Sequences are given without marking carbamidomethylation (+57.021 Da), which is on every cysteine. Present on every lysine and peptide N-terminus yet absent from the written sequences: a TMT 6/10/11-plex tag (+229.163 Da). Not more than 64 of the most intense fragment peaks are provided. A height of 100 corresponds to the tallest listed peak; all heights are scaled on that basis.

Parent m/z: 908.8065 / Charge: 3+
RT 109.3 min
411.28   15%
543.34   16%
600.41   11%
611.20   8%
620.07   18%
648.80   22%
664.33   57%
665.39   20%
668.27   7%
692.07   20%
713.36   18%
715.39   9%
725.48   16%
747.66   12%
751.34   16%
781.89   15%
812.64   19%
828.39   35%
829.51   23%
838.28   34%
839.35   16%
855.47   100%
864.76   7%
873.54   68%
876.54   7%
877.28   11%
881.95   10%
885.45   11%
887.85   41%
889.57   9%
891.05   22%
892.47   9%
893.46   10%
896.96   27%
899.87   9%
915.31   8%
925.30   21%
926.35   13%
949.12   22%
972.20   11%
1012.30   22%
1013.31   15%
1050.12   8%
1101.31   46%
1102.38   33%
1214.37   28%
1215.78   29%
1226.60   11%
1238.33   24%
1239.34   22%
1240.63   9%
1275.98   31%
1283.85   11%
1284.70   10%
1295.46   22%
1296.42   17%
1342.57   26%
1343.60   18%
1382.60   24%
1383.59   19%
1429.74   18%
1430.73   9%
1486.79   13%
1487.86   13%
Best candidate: SLLGLDSGELQSGPESSSSPGVHVR - 99%
PTMs: only the fixed ones; Formula: C112[13C]4H191N32[15N]O42; Calculated mass: 2723.3929 Da; Share of listed intensity explained: 63%; Cleavages seen: 18 of 24; Observed mass: 2723.398 Da
Ions assigned:
* 411.28 = y3
* 543.34 = b3
* 600.41 = b4
* 620.07 = y12^2
* 664.33 = y6
* 665.39 = y6 iso1
* 692.07 = y14^2
* 713.36 = b5
* 715.39 = b12^2
* 751.34 = y7
* 812.64 = y16^2
* 828.39 = b6
* 829.51 = b6 iso1
* 838.28 = y8
* 839.35 = y8 iso1
* 877.28 = y17^2
* 915.31 = b7
* 925.30 = y9
* 926.35 = y9 iso1
* 949.12 = y19^2
* 972.20 = b8
* 1012.30 = y10
* 1013.31 = y10 iso1
* 1101.31 = b9
* 1102.38 = b9 iso1
* 1214.37 = b10
* 1238.33 = y12
* 1239.34 = y12 iso1
* 1275.98 = b24^2
* 1295.46 = y13
* 1296.42 = y13 iso1
* 1342.57 = b11
* 1343.60 = b11 iso1
* 1382.60 = y14
* 1383.59 = y14 iso1
* 1429.74 = b12
* 1430.73 = b12 iso1
* 1486.79 = b13
* 1487.86 = b13 iso1

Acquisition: The sample was sourced from Homo sapiens. Recorded for this sample: run type: fraction series; material: hiPSC-derived pancreatic endocrine cells and adult pancreatic islets (mixed in TMT pool); extract: basic pH reversed-phase peptide fraction. Digestion enzyme: trypsin. Acquisition: CID on Orbitrap Fusion. Fragment tolerance: 0.5 m/z.